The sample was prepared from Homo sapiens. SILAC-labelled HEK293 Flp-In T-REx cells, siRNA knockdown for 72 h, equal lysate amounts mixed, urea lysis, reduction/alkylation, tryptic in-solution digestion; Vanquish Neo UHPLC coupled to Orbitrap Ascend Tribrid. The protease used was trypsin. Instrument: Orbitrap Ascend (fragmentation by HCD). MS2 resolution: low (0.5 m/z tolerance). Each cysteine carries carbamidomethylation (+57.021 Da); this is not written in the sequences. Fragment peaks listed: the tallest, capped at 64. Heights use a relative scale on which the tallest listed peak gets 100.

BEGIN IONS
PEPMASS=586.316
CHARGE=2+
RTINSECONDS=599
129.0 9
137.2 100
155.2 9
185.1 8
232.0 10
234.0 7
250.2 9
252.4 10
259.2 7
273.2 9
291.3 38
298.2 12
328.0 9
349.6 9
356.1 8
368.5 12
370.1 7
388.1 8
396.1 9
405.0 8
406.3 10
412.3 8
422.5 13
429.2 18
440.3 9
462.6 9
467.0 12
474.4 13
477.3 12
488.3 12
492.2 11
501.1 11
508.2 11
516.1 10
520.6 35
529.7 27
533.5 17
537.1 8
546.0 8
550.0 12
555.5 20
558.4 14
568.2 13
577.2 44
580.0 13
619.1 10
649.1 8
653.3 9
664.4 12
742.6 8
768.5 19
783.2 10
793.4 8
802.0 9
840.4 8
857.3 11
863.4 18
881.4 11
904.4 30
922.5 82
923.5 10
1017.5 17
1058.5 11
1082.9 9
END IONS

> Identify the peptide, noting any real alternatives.
1. LK(+8)EEEEDK(+8)K(+8) (99%)

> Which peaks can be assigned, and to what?
137.2	y1-H2O
155.2	y1
250.2	b2
259.2	y4-H2O 2+
273.2	y2-H2O
291.3	y2
406.3	y3
508.2	b4
577.2	precursor-H2O 2+
664.4	y5
793.4	y6
863.4	b7-H2O
881.4	b7
904.4	y7-H2O
922.5	y7
923.5	y7 13C
1017.5	b8
1058.5	y8

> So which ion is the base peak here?
That peak, m/z 137.2, is y1-H2O: the last residue (K), charge 1+ after loss of water.

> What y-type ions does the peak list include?
y1, y2, y3, y5, y6, y7 and y8.

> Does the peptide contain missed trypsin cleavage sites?
No site was missed.

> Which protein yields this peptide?
Calreticulin (CALR, P27797), residues 367 to 375.